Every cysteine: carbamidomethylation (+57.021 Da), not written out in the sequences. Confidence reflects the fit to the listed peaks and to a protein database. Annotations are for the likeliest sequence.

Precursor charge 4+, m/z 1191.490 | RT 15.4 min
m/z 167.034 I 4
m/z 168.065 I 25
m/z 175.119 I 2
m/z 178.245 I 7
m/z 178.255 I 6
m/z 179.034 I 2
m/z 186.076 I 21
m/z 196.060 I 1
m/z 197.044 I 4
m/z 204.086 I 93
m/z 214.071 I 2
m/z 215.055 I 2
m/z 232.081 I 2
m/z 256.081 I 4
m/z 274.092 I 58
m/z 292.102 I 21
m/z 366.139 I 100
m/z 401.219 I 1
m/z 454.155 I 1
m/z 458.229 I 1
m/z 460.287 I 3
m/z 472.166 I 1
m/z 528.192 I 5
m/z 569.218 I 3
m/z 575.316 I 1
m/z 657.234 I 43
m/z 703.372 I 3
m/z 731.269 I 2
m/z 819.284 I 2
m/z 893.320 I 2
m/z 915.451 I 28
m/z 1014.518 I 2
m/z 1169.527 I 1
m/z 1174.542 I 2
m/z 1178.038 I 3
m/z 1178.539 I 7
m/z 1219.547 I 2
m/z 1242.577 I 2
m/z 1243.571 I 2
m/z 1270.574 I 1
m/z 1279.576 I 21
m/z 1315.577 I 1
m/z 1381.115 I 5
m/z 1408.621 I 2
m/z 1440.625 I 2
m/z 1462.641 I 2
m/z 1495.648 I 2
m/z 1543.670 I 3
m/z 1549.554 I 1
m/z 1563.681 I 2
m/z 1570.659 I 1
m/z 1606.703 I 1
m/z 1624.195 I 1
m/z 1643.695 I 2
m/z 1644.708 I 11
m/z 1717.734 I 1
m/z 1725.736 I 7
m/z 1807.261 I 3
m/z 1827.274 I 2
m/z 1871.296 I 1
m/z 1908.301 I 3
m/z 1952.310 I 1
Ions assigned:
y1: 175.119
y4: 460.287
y5: 575.316
y6: 703.372
y8: 915.451
y8²⁺: 458.229
y9: 1014.518
y10: 1174.542
y12: 1408.621
y13: 1495.648
b13: 1440.625
b4-H2O: 401.219
oxonium HexNAc-2H2O: 168.065
oxonium HexNAc-H2O: 186.076
oxonium HexNAc: 204.086
oxonium NeuAc-H2O: 274.092
oxonium NeuAc: 292.102
oxonium HexHexNAc: 366.139
oxonium Hex2HexNAc: 528.192
oxonium HexHexNAcNeuAc: 657.234
Y0²⁺: 1178.038
Y1²⁺: 1279.576
Y2²⁺: 1381.115
Y5²⁺: 1624.195
Y0²⁺ iso1: 1178.539
Call: GLTFQQN[Glycan:HexNAc5Hex5NeuAc2]ASSM[Oxidation]CVPDQDTAIR
Confidence in the match: 0.90
Other candidates: none close
Molecular formula: C188H304N36O102S2
Calculated monoisotopic mass: 4761.9149 Da
Backbone bonds with an ion: 9 of 20
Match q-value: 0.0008
Residues the ladder does not order: G1-A8, S10-M11, P14-D15, T18-I20

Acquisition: In terms of species, the sample is from Homo sapiens. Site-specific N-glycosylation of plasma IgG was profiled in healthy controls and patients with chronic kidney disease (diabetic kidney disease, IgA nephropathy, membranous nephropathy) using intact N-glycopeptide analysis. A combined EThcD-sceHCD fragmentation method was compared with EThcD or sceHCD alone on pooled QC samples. Sample conditions: material: blood plasma IgG; clinical group: healthy control. Enzymatic digestion was performed using trypsin. The instrument in this experiment was Orbitrap Fusion Lumos; ions were fragmented by HCD.